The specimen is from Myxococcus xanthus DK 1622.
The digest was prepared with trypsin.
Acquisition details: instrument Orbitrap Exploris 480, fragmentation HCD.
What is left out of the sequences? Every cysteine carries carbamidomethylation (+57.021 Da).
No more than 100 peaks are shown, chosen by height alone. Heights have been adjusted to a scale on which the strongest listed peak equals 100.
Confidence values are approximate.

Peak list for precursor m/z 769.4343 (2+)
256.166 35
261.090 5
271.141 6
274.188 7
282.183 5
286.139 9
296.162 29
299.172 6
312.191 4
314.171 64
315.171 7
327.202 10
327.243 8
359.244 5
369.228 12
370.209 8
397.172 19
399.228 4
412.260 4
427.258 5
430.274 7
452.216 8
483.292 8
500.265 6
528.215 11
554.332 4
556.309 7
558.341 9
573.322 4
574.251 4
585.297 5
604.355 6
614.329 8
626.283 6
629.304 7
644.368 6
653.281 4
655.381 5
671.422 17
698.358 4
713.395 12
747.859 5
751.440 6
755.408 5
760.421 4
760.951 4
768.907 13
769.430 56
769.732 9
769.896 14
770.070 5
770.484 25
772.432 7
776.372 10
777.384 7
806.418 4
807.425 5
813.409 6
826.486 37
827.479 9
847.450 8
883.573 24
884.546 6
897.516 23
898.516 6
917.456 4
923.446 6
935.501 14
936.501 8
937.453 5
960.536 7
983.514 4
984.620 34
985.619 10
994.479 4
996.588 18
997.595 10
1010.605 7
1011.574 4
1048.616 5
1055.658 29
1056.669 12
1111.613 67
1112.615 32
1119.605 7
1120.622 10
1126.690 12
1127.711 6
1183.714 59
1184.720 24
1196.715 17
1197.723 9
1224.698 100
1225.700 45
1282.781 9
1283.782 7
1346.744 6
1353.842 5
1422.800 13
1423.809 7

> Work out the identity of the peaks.
314.171 y3 +PTP; 427.258 y4 +I; 614.329 b5; 713.395 b6 +V; 826.486 b7 +L; 996.588 b9 +GI; 1111.613 b10 +D; 556.309 b10^2; 1224.698 b11 +I; 1422.800 b13 +PT; 296.162 y3-18; 769.430 parent^2; 286.139 GEV internal; 312.191 IPT internal; 997.595 b9 iso1; 1112.615 b10 iso1; 1225.700 b11 iso1; 1423.809 b13 iso1

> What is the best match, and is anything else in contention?
1. KLWGEVLGIDIPTP (0.99)

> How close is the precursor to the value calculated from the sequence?
The m/z calculates to 769.4349, so the error is -0.7 ppm.

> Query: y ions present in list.
y3 and y4.

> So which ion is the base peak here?
The identity of the m/z 1224.698 peak is b11: the first 11 residues (KLWGEVLGIDI), charge 1+.

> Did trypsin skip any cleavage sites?
No cut occurred after K1, so the count is 1.